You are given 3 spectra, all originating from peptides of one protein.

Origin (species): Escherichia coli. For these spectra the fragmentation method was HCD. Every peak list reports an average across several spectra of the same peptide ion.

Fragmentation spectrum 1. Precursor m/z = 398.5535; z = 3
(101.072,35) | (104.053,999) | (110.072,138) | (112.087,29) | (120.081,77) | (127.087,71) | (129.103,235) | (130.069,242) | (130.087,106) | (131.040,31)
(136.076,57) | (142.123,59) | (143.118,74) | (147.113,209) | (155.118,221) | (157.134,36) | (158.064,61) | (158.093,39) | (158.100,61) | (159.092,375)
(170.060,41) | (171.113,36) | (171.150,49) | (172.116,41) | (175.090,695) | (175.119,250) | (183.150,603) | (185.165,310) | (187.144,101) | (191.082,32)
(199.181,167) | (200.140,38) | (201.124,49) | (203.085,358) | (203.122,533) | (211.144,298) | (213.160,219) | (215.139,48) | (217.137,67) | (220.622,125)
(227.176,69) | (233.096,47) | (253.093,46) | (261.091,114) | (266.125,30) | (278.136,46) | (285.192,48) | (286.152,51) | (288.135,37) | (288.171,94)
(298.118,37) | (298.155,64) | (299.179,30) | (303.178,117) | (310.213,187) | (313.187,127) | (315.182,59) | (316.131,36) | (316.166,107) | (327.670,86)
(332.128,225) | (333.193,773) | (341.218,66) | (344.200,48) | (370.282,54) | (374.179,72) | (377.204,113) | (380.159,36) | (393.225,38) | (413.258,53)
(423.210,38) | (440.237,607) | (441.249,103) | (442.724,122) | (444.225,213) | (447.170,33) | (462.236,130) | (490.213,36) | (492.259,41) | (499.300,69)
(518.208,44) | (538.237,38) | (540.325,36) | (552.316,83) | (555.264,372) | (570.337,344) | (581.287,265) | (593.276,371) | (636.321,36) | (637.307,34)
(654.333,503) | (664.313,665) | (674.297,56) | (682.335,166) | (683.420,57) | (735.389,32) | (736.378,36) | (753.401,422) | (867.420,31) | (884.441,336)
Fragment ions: y1 +R (175.119), y2 +Q (303.178), y3 +H (440.237), y3++ (220.622), y4 +D (555.264), y4++ (278.136), y5 +V (654.333), y5++ (327.670), y6 +V (753.401), y6++ (377.204), y7 +M (884.441), y7++ (442.724), y8++ +V (492.259), b2 +PL (211.144), b3 +V (310.213), b4 +M (441.249), b5 +V (540.325), y1-NH3 (158.093), y2-NH3 (286.152), y3-NH3 (423.210), y4-NH3 (538.237), y5-H2O (636.321), y5-NH3 (637.307), y6-H2O (735.389), y7-NH3 (867.420), a2 (183.150), a4 (413.258), internal LVM (344.200), immonium Q (101.072), immonium M (104.053), immonium H (110.072), immonium R-NH3 (112.087)
Top hit: PLVMVVDHQR
Assignment confidence: 0.99
Also possible: none

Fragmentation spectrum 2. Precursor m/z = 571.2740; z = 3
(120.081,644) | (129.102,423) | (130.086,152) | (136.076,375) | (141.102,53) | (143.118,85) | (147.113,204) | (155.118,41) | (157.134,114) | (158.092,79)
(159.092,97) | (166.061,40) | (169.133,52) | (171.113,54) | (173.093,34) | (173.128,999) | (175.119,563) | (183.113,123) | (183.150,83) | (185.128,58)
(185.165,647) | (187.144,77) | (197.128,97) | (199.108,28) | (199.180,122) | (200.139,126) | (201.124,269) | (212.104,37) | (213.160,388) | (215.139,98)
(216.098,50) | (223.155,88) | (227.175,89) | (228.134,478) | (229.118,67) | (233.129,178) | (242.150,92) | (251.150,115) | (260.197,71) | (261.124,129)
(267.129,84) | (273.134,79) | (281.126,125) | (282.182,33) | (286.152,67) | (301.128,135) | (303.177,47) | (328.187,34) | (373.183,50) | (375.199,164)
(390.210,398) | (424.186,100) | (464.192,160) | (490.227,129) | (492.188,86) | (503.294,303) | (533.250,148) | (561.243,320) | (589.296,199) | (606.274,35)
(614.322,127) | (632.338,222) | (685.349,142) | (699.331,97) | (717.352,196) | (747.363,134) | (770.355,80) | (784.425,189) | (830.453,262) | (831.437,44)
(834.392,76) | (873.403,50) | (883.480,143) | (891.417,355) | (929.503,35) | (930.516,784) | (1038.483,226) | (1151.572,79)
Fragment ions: y1 +R (175.119), y2 +Q (303.177), y3 +S (390.210), y4 +L (503.294), y5 +E (632.338), y6 +D (747.363), y7 +S (834.392), y8 +G (891.417), y9 +F (1038.483), y10 +L (1151.572), b2 +PY (261.124), b3 +Y (424.186), b4 +H (561.243), b4++ (281.126), y1-NH3 (158.092), y2-NH3 (286.152), y3-NH3 (373.183), y5-H2O (614.322), y8-H2O (873.403), a2 (233.129), a4 (533.250), internal YYH (464.192), immonium F (120.081), immonium Y (136.076)
Top hit: PYYHLFGSDELSQR
Assignment confidence: 0.99
Also possible: none

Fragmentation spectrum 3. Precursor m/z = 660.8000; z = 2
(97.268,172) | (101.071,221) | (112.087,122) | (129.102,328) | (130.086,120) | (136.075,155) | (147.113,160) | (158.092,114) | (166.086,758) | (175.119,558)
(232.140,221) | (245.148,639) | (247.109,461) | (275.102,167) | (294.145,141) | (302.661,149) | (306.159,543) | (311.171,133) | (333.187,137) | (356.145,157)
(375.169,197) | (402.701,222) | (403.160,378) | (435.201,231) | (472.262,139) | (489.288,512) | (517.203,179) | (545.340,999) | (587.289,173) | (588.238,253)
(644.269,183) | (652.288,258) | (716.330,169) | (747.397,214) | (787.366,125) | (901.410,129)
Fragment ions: y1 +R (175.119), y2 +G (232.140), y4 +TR (489.288), y5++ +D (302.661), y7++ +AE (402.701), b2 +Q[Gln->pyro-Glu]Y (275.102), b3 +Q (403.160), b4 +N (517.203), b5 +A (588.238), y1-NH3 (158.092), y4-NH3 (472.262), y5-NH3 (587.289), y5-NH3++ (294.145), y6-NH3 (716.330), y7-NH3 (787.366), y8-NH3 (901.410), a2 (247.109), a3 (375.169), parent-NH3++ (652.288), immonium Q (101.071), immonium R-NH3 (112.087), immonium Y (136.075)
Top hit: Q[Gln->pyro-Glu]YQNAEDTRGR
Assignment confidence: 0.99
Also possible: none

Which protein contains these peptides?
NADH-quinone oxidoreductase subunit G (nuoG, P33602).

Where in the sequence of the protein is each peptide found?
QYQNAEDTRGR (52-62), PLVMVVDHQR (588-597), PYYHLFGSDELSQR (814-827).

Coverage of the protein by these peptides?
That is 35 of 908 residues, so 4%.